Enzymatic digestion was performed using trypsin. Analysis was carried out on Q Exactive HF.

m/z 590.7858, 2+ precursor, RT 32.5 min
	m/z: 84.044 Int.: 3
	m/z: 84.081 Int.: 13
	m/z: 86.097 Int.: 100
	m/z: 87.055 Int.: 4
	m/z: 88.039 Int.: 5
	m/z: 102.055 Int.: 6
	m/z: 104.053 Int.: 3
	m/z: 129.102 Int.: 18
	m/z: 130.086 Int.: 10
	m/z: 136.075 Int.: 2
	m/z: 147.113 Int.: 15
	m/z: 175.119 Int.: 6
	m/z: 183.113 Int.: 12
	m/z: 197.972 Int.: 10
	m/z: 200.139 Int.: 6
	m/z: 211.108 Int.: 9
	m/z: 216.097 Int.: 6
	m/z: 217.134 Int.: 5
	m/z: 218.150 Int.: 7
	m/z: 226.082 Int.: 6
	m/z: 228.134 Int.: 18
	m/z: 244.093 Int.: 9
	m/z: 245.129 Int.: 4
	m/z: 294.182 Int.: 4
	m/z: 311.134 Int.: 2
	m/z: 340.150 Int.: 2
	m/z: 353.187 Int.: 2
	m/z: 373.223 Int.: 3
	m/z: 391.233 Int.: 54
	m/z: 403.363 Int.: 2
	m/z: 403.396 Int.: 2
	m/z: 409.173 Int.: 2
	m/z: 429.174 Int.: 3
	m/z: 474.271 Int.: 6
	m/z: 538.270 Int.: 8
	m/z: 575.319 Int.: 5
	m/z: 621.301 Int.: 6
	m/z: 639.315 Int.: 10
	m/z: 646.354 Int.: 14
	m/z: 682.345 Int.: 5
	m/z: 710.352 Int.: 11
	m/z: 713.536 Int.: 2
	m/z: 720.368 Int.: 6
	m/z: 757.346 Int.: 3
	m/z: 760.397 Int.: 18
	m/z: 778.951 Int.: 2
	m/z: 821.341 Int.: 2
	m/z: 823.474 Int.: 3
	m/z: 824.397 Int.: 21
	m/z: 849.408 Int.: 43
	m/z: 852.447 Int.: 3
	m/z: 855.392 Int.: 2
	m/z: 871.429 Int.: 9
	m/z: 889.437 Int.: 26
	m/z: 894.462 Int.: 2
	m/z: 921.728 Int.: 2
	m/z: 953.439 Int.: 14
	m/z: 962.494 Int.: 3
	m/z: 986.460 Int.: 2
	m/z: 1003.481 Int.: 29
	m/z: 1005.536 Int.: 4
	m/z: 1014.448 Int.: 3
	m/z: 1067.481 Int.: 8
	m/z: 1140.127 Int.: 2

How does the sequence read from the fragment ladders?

The precursor, m/z 590.7858 with charge state 2+, has neutral mass 1179.557 Da.

y ions: C-terminus first, starting mass water plus a proton (19.018):
y1 147.113: +128.095 = K
y2 294.182: +147.069 = F
y3 391.233: +97.051 = P
y4 538.270: +147.037 = M(+15.99)
y5 639.315: +101.045 = T
y6 710.352: +71.037 = A
y7 824.397: +114.045 = N
y8 953.439: +129.042 = E
y9 1067.481: +114.042 = N
From the last y ion up to MH+: 113.08 = L/I

The assignment is INENATM(+15.99)PFK, and calculation gives its mass as 1179.559 Da. These steps cannot tell L from I.

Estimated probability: 99%
Annotated peaks:
mz,ion
86.10,imm(L/I)
391.23,y3
1003.48,y9-CH4SO
889.44,y8-CH4SO
824.40,y7
228.13,b2
760.40,y7-CH4SO
129.10,y1-H2O
147.11,y1
953.44,y8
646.35,y6-CH4SO
84.08,imm(K-NH3)
710.35,y6
639.32,y5
130.09,y1-NH3
244.09,int. NE
211.11,b2-NH3
1067.48,y9
538.27,y4
216.10,int. NE-CO
102.06,imm(E)
226.08,int. NE-H2O
474.27,y4-CH4SO
200.14,a2
621.30,y5-H2O
575.32,y5-CH4SO
217.13,int. PF-CO
245.13,int. PF
294.18,y2
87.06,imm(N)
373.22,y3-H2O
84.04,imm(E-H2O)
104.05,imm(M)
429.17,int. NENA
340.15,b3-NH3